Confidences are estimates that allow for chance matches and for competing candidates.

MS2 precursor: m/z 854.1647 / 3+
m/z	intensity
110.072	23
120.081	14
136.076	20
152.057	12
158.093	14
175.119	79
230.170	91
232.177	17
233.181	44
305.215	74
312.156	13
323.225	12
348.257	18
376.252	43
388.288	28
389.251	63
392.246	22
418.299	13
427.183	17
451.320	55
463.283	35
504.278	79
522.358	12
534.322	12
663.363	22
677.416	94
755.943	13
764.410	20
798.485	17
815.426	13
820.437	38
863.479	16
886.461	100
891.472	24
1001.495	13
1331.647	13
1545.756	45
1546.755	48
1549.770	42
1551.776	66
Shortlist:
1. (+304.21)-SAAETVTK(+304.21)GGIM(+15.99)LPEK(+304.21) (almost certain)
PTMs: a TMTpro tag on the N-terminus, a TMTpro tag on K8, oxidation on M12 and a TMTpro tag on K16
Chemical formula: C94[13C]21H197N21[15N]6O34S
Backbone bonds with an ion: 9 of 15
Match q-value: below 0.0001
From protein: 10 kDa heat shock protein, mitochondrial (HSPE1, P61604)
Species: Homo sapiens
Neutral mass: 2559.472 Da
Residues whose order the peaks leave open: T7-G10, I11-L13, P14-E15
Fragment annotation: 305.215 is whole tag, 392.246 is b1, 451.320 is y1, 463.283 is b2, 534.322 is b3, 663.363 is b4, 677.416 is y3, 755.943 is b10 2+, 764.410 is b5, 863.479 is b6

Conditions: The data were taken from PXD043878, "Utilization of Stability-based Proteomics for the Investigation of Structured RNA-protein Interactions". Taxon: Homo sapiens. The sample: strain: LNCaP; material: nuclear lysate. Digestion enzyme: trypsin. Instrument: Orbitrap Exploris 480 (fragmentation by HCD).